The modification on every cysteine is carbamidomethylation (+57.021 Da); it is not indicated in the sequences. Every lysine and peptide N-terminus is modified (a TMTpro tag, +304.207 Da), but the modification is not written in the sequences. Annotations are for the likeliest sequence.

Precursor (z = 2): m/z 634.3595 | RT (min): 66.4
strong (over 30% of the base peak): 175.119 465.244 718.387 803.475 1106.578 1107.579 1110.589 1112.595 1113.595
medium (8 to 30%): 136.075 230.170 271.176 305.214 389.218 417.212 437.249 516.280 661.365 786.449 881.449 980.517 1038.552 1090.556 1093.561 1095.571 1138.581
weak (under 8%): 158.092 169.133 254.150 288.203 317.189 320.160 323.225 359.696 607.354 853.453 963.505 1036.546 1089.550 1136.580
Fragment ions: 175.119 -> y1 +R, 288.203 -> y2 +L, 607.354 -> y5 +GYV, 803.475 -> y7 +PV, 465.244 -> b1 +C, 661.365 -> b3 +PV, 718.387 -> b4 +G, 881.449 -> b5 +Y, 980.517 -> b6 +V, 158.092 -> y1-NH3, 271.176 -> y2-NH3, 786.449 -> y7-NH3, 437.249 -> a1, 853.453 -> a5, 254.150 -> PVG internal, 320.160 -> VGY internal, 417.212 -> PVGY internal, 516.280 -> PVGYV internal, 136.075 -> imm Y, 305.214 -> tag ion
Putative IDs:
* CPVGYVLR [0.99]
Formula: C51[13C]7H95N13[15N]2O14S
Mass error: -2.7 ppm
Matched intensity: 40%
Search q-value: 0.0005
Source protein: Fibrillin-1 (FBN1, P35555)
Protein positions: 2232-2239
Residues whose order the peaks leave open: P2-V3

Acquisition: The analysed material came from Homo sapiens. Enzyme: trypsin. Run on Orbitrap Exploris 480, fragmented with HCD.